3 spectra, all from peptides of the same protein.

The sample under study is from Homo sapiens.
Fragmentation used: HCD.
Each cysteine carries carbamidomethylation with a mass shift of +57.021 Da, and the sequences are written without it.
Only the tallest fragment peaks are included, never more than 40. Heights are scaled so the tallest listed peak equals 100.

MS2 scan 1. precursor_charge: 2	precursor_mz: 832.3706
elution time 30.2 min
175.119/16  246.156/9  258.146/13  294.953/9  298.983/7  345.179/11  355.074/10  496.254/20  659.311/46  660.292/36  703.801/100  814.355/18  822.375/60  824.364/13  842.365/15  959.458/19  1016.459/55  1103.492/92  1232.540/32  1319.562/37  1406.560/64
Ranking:
#1 SGISSESGHYYSYAR (secure, 99%)
Assigned peaks: y1 175.119; y2 246.156; b3 258.146; b4 345.179; y4 496.254; y5 659.311; y11^2+ 660.292; y12^2+ 703.801; y6 822.375; b9-H2O 824.364; b9 842.365; y8 1016.459; y9 1103.492; y10 1232.540; y11 1319.562

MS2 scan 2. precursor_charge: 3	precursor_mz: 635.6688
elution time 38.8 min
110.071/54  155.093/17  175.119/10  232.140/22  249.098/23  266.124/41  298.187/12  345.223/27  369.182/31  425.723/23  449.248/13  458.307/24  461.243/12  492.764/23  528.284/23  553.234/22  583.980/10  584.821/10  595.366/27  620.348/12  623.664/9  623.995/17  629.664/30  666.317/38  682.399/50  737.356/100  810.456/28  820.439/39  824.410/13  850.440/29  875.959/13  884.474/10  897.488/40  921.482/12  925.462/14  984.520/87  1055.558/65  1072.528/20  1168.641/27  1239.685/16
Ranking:
#1 HQSEALALASSQSHLLGR (secure, 99%)
Assigned peaks: immonium H 110.071; y1 175.119; y2 232.140; b2-NH3 249.098; b2 266.124; y5^2+ 298.187; y3 345.223; b7^2+ 369.182; b8^2+ 425.723; y8^2+ 449.248; y4 458.307; b9^2+ 461.243; y9^2+ 492.764; y10^2+ 528.284; b5 553.234; y11^2+ 584.821; y5 595.366; y12^2+ 620.348; prec-H2O^3+ 629.664; b6 666.317; y6 682.399; b7 737.356; y7 810.456; y16^2+ 820.439; b8 850.440; y17-NH3^2+ 875.959; y17^2+ 884.474; y8 897.488; b9 921.482; y9 984.520; y10 1055.558; y11 1168.641; y12 1239.685

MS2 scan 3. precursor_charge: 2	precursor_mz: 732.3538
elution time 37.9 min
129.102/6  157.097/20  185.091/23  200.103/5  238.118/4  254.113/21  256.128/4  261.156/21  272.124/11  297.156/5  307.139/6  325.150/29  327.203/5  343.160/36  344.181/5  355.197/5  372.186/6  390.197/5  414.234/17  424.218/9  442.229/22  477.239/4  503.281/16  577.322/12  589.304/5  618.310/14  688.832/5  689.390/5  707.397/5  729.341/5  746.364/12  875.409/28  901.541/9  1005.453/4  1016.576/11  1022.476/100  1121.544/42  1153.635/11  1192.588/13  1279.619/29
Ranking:
#1 SPSAVFEQDLENK (secure, 99%)
Assigned peaks: y1-H2O 129.102; a2 157.097; b2 185.091; internal PSA-H2O 238.118; b3-H2O 254.113; internal PSA 256.128; y2 261.156; b3 272.124; b4-H2O 325.150; b4 343.160; internal PSAV 355.197; y3-H2O 372.186; y3 390.197; a5 414.234; b5-H2O 424.218; b5 442.229; y4 503.281; y5 618.310; y12^2+ 688.832; y6-NH3 729.341; y6 746.364; y7 875.409; y8-NH3 1005.453; y8 1022.476; y9 1121.544; y10 1192.588; y11 1279.619

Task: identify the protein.
Ubiquitin carboxyl-terminal hydrolase 38 (USP38, Q8NB14).

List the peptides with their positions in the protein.
SGISSESGHYYSYAR (849-863), HQSEALALASSQSHLLGR (876-893), SPSAVFEQDLENK (895-907).

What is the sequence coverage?
Coverage by residue: 46 of 1042 (4%).